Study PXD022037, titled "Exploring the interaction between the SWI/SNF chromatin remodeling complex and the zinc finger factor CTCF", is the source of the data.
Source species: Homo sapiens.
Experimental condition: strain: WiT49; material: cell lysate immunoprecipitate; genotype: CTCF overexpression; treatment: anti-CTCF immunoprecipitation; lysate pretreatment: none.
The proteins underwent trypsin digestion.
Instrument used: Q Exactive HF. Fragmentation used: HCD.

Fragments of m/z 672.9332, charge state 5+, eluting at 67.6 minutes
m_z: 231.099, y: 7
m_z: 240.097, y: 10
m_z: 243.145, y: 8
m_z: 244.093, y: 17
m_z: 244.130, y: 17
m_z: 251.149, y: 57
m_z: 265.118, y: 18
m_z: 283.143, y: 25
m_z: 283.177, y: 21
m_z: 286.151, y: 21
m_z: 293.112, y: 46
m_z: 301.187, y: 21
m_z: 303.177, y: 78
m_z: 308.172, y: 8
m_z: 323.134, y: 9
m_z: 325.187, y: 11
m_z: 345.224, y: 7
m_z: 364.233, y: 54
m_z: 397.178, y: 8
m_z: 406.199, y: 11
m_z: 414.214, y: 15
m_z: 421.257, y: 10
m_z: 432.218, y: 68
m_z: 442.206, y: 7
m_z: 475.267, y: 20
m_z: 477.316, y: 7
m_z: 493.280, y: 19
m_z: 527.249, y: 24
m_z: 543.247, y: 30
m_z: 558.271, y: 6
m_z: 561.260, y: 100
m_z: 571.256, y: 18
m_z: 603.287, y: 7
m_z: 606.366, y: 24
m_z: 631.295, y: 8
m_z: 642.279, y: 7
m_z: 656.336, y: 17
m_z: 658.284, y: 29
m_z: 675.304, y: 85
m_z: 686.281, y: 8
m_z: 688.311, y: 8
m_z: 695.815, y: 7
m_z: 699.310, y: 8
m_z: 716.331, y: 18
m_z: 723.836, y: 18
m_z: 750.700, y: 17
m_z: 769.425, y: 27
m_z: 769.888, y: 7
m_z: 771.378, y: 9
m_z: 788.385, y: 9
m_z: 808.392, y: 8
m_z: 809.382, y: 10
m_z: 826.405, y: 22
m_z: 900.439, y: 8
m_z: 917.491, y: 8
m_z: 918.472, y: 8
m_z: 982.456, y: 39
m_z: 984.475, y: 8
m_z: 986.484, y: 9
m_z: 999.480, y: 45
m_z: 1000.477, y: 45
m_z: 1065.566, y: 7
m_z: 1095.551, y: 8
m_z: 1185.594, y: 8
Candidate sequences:
1) ADNKFNK[Carboxymethyl]EQQNAFYEILHLPNLNEEQR (20%)
2) ADNK[Carboxymethyl]FNKEQQNAFYEILHLPNLNEEQR (15%)
The fragments leave the site open.
Identified fragments (top candidate):
  243.145 NK internal
  244.093 NE internal
  251.149 LH internal
  265.118 YE-CO internal
  286.151 y2-NH3
  293.112 YE internal
  303.177 y2
  325.187 LPN internal
  364.233 ILH internal
  406.199 YEI internal
  414.214 y3-H2O
  432.218 y3
  442.206 QQNA internal
  477.316 ILHL internal
  543.247 y4-H2O
  558.271 b5-H2O
  561.260 y4
  631.295 b10^2
  658.284 y5-NH3
  675.304 y5
  688.311 b11^2
  723.836 b12^2
  788.385 y6
  982.456 y8-NH3
  999.480 y8
  1000.477 y8 13C
  1095.551 y9-NH3